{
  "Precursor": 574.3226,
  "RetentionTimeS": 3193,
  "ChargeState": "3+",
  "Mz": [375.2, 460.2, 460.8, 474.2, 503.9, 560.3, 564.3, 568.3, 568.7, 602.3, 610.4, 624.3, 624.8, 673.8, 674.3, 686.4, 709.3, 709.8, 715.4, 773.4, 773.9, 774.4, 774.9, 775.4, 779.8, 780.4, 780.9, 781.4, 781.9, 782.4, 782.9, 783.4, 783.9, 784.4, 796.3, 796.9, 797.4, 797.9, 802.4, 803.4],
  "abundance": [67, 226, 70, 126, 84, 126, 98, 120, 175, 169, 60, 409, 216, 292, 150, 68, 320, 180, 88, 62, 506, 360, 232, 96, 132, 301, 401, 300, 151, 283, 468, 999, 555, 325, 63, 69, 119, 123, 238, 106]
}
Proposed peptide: [TMTpro]-RELSESLQVAER
How sure: firm
Modified residues: a TMTpro tag on the N-terminus; Calculated monoisotopic mass: 1719.9440 Da; Precursor error: +1.1 ppm; Matched intensity: 32%; Bonds covered: 7 of 11; Precursor neutral mass: 1719.946 Da; Order not shown by the fragments: R1-E5
Peak annotations:
- 375.2: y3
- 460.2: b5^2
- 474.2: y4
- 503.9: b6^2
- 560.3: b7^2
- 602.3: y5
- 624.3: b8^2
- 673.8: b9^2
- 686.4: b3-NH3
- 709.3: b10^2
- 715.4: y6
- 773.4: b4-NH3
- 773.9: b11^2
- 802.4: y7
- 803.4: y7 isotope

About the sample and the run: This one is from Macaca mulatta. Experimental condition: run type: fraction series; material: seminal fluid; mixed conditions: pre-THC, moderate THC, heavy THC and post-discontinuation samples plus pooled reference. The protein sample was treated with trypsin for digestion. Mass spectrometer used: Orbitrap Fusion. Expect fragment mass errors of up to 0.5 m/z.